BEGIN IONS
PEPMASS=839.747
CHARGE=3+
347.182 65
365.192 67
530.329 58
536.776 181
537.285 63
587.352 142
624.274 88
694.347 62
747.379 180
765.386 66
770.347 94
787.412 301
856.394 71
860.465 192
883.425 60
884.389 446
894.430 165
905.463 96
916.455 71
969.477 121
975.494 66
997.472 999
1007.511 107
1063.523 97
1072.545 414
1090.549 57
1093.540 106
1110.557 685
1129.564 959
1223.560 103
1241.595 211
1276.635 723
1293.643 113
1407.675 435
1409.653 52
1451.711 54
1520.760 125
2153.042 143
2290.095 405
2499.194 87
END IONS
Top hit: NLHGDSPYLIMFGPDIC[+57.0215]GPGTKK (confidence 99%)
Formula: C112H173N29O33S2
Monoisotopic mass: 2516.2192 Da
Order not shown by the fragments: N1-L2, G4-S6, P7-Y8, P19-K23
Peak labels:
- y5, 530.329
- y6, 587.352
- y7, 747.379
- y8, 860.465
- y9, 975.494
- y10, 1072.545
- y10 2+, 536.776
- y11, 1129.564
- y12, 1276.635
- y13, 1407.675
- y14, 1520.760
- y20, 2153.042
- y21, 2290.095
- b3, 365.192
- b6, 624.274
- b8, 884.389
- b9, 997.472
- b10, 1110.557
- b11, 1241.595
- b3-H2O, 347.182
- b10-NH3, 1093.540
- a8, 856.394
- a9, 969.477

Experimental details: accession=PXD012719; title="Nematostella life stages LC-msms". Organism(s): Nematostella vectensis. The digesting enzyme was trypsin. The instrument used was Q Exactive. Processing: isotope clusters collapsed and converted to charge 1; other peaks left as measured.